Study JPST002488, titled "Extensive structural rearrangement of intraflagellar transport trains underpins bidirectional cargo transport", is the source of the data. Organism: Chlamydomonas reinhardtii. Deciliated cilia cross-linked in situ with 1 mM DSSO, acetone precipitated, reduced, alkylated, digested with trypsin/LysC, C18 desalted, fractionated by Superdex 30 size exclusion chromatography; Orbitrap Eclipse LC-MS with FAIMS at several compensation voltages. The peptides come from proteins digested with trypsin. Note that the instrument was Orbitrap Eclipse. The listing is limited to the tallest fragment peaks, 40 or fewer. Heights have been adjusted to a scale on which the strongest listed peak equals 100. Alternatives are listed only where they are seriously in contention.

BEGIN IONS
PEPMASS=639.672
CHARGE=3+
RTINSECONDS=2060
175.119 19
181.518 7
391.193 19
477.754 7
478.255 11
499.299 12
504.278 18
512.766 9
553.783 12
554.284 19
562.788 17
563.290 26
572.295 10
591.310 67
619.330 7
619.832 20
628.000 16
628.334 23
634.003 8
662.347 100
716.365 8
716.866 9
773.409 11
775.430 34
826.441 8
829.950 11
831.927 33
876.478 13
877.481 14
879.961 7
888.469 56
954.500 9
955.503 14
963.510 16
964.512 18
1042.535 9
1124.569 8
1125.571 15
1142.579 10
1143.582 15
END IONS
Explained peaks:
* 175.119 = y1+
* 391.193 = y3+
* 477.754 = b9++
* 499.299 = b5+
* 504.278 = y4+
* 562.788 = b11-H2O++
* 591.310 = y5+
* 619.330 = b12-H2O++
* 628.334 = b12++
* 634.003 = precursor-NH3+++
* 662.347 = y6+
* 775.430 = y7+
* 826.441 = b8+
* 876.478 = y8+
* 877.481 = y8+ isotope
* 954.500 = b9+
* 963.510 = y9+
* 964.512 = y9+ isotope
* 1124.569 = b11-H2O+
* 1142.579 = b11+
Top hit: AALSRPETQSTLASLTDR (confidence 0.99)
Theoretical neutral mass: 1915.9963 Da
Protein: Flagellar associated protein (CHLRE_16g654150v5, A0A2K3CT22)
Protein positions: 101-118